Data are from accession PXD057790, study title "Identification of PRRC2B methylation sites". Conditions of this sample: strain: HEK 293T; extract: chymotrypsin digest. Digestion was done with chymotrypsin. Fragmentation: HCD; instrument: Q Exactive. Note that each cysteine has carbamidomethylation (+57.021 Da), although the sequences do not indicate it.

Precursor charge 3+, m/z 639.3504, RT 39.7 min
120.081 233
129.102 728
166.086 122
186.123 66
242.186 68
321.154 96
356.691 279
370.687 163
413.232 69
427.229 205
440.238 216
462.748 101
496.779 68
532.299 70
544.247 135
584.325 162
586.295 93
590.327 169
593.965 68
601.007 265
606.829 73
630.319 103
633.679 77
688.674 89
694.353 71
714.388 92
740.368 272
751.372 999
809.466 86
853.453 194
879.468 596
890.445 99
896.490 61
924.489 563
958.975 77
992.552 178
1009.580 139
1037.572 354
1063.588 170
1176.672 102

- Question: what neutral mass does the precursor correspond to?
  In daltons, 1915.029, from (m/z − 1.00728) × 3.

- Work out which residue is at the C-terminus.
  Phenylalanine (F).

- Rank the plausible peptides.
  * DGSRQPVLAIKGARVSDF: almost certain

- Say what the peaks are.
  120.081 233 immonium F
129.102 728 unassigned
166.086 122 y1
186.123 66 int. KG
242.186 68 int. IK
321.154 96 b6²⁺
356.691 279 unassigned
370.687 163 b7²⁺
413.232 69 unassigned
427.229 205 b8²⁺
440.238 216 y8²⁺
462.748 101 b9²⁺
496.779 68 y9²⁺
532.299 70 y10²⁺
544.247 135 b5
584.325 162 unassigned
586.295 93 unassigned
590.327 169 unassigned
593.965 68 unassigned
601.007 265 y17³⁺
606.829 73 unassigned
630.319 103 unassigned
633.679 77 prec-NH3³⁺
688.674 89 unassigned
694.353 71 y6
714.388 92 unassigned
740.368 272 b7
751.372 999 y7
809.466 86 b16-H2O²⁺
853.453 194 b8
879.468 596 y8
890.445 99 unassigned
896.490 61 a9
924.489 563 b9
958.975 77 unassigned
992.552 178 y9
1009.580 139 a10
1037.572 354 b10
1063.588 170 y10
1176.672 102 y11